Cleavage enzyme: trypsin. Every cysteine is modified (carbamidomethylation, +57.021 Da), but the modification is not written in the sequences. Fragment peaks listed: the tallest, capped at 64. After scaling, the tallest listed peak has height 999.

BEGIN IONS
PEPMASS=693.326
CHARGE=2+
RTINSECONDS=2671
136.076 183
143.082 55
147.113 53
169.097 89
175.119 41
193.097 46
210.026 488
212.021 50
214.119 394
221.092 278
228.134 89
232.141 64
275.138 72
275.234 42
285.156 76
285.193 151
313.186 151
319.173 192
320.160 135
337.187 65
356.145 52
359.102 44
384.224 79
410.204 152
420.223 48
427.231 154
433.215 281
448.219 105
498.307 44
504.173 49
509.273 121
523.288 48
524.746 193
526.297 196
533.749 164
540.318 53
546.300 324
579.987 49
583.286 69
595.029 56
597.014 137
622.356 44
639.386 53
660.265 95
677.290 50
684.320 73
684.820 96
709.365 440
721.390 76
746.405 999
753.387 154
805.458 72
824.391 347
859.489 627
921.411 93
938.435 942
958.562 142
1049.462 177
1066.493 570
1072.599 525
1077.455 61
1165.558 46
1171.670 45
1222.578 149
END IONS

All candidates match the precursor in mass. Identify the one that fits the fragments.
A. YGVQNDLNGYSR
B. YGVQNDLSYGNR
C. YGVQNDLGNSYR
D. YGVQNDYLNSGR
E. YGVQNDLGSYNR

Selected: D, YGVQNDYLNSGR. Matches among the b and y ions: 13 for A, 13 for B, 13 for C, 17 for D and 13 for E.

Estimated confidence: 99%
Peaks accounted for: Imm-Y = 136.076, y1 = 175.119, a2 = 193.097, b2 = 221.092, int VQ = 228.134, y2 = 232.141, int GVQ = 285.156, y3 = 319.173, b3 = 320.160, a4 = 420.223, y4 = 433.215, b4 = 448.219, y9-H2O^2+ = 524.746, y9^2+ = 533.749, y5 = 546.300, y10^2+ = 583.286, b6-NH3 = 660.265, b6 = 677.290, p-H2O^2+ = 684.320, p-NH3^2+ = 684.820, y6 = 709.365, y7 = 824.391, y8-NH3 = 921.411, y8 = 938.435, b9-H2O = 1049.462, y9 = 1066.493, y10 = 1165.558, y11 = 1222.578
Probable co-eluting peptide: AAAVNVIPTTTGAAK, 2+, precursor 692.89. Ions: b2 = 143.082, y1 = 147.113, b3 = 214.119, b4 = 313.186, b5 = 427.231, b6 = 526.297, b7 = 639.386, y8 = 746.405, y9 = 859.489, y10 = 958.562, y11 = 1072.599, y12 = 1171.670